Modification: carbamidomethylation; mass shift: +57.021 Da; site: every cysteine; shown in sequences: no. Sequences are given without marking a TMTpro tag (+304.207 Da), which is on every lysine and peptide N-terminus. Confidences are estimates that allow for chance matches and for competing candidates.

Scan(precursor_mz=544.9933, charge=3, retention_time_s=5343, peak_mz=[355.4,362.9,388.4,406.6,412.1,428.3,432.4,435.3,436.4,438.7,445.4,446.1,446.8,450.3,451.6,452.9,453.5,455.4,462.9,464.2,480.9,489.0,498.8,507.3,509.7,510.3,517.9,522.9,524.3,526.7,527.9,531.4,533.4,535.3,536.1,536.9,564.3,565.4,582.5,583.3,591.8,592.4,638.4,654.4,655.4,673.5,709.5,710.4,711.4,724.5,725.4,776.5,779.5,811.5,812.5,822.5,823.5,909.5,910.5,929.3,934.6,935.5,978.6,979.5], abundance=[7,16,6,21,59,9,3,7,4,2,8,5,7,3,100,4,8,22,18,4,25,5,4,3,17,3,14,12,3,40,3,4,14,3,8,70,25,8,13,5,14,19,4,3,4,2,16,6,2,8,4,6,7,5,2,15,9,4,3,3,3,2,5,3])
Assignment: YVAAISCLK
Estimated confidence: 99%
Elemental formula: C62[13C]14H127N13[15N]4O19S
Precursor mass error: +0.9 ppm
Share of listed intensity explained: 54%
Cleavages seen: 6 of 8
Protein match: BBSome complex member BBS4 (Bbs4, Q8C1Z7)
Organism: Mus musculus
Observed mass: 1631.958 Da
Ions assigned:
362.9 → y3^2+
406.6 → y4^2+
412.1 → b5^2+
451.6 → y1
455.4 → b6^2+
462.9 → y5^2+
526.7 → b7-H2O^2+
564.3 → y2
565.4 → y2 isotope
591.8 → b8^2+
638.4 → b3
709.5 → b4
710.4 → b4 isotope
724.5 → y3
725.4 → y3 isotope
811.5 → y4
812.5 → y4 isotope
822.5 → b5
823.5 → b5 isotope
909.5 → b6

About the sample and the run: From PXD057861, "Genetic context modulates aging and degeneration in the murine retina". Sample species: Mus musculus. Half retinas extracted in methanol:acetonitrile:water, protein pellets resolubilized, reduced, alkylated, trypsin digested, C18 cleaned, TMTpro 16-plex labelled with pooled carrier; nanoLC 180 min on Orbitrap Eclipse with FAIMS, SPS MS3 real-time search, positive mode. Sample conditions: material: retina; mixed conditions: nine mouse strains at 4, 12 and 18 months, both sexes, plus pooled carrier channel. Proteolytic enzyme: trypsin. Acquisition details: instrument Orbitrap Eclipse, fragmentation CID. Fragment tolerance: 0.5 m/z.